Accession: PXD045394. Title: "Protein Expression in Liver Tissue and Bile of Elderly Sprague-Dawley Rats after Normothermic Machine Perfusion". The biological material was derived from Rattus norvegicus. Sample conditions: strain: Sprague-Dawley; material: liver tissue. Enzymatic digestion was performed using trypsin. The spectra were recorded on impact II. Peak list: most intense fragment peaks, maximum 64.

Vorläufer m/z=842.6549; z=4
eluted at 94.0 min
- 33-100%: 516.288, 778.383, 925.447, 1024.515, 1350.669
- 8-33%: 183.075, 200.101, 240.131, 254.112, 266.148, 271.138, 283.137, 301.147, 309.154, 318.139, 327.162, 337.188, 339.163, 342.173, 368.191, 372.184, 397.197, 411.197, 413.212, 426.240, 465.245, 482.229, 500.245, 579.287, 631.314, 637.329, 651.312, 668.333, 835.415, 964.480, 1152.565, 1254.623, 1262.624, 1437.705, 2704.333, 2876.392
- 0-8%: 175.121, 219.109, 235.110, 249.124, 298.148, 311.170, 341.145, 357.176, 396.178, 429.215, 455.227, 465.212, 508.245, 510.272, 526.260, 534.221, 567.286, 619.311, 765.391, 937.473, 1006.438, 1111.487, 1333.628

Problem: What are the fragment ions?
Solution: y1 +R = 175.121; y5 = 516.288; y6 +D = 631.314; y7 +F = 778.383; y8 +F = 925.447; y9 +V = 1024.515; y10 +Q = 1152.565; y12 +PT = 1350.669; y13 +S = 1437.705; b2 +AQ = 200.101; b3 +A = 271.138; b4 +A = 342.173; b5 +A = 413.212; b6 +S = 500.245; b8 +PA = 668.333; b9 +P = 765.391; b12 +AAG = 964.480; b2-NH3 = 183.075; b3-NH3 = 254.112; b6-H2O = 482.229; b7-H2O = 579.287; b8-NH3 = 651.312; internal APA = 240.131; internal FT = 249.124; internal PAP = 266.148; internal PGQ = 283.137; internal AAAS = 301.147; internal APAA = 311.170; internal PAPA = 337.188; internal ASPT = 357.176; internal PAPAAG = 465.245

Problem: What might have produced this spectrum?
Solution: AQAAASPAPAAGPGQMSFTFASPTQVFFDGANVR (0.99)